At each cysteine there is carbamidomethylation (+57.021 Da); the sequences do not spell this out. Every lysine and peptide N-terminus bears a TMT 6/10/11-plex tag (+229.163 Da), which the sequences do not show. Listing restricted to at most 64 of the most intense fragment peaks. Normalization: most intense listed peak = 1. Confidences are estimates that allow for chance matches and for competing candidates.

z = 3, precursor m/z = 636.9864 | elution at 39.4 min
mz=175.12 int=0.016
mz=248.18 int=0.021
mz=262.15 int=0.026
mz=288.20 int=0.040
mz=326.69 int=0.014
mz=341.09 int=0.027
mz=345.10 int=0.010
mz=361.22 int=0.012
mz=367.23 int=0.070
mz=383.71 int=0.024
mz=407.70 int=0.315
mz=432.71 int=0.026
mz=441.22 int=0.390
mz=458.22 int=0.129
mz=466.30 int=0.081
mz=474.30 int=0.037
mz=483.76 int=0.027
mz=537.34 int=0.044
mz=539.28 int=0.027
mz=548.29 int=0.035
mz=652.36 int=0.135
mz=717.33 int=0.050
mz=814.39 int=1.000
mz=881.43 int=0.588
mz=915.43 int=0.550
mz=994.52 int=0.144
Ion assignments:
814.39,y6
881.43,b6
915.43,y7
441.22,b6++
407.70,y6++
994.52,b7
652.36,b4
458.22,y7++
466.30,b2
367.23,b1
717.33,y5
537.34,b3
474.30,y4
548.29,b8++
341.09,int(PY[+79.9663])
539.28,b8-H2O++
262.15,y2
432.71,b6-NH3++
383.71,b5++
175.12,y1
326.69,b4++
361.22,y3
345.10,int(DND)
Peptide: HVADNDITPY[+79.9663]LVSR [confident]
Chemical formula: C78[13C]4H131N21[15N]O28P | Error: +1.5 ppm | Explained intensity: 98% | Cleavages seen: 13 of 13 | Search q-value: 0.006 | Source protein: Serine/threonine-protein kinase PRP4 homolog (PRP4K, Q13523) | Residues: 840-853 | Protein's organism: Homo sapiens | Cleavage: one end was not made by the enzyme

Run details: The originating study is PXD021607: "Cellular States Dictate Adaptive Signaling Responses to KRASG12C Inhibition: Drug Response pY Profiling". The sample under study is from Homo sapiens. Experimental condition: material: KRAS G12C lung cancer cell lines; genotype: KRAS G12C; extract: phosphotyrosine peptide enrichment (anti-pY-1000 and IMAC). The peptides result from digestion with trypsin. Instrument used: Q Exactive.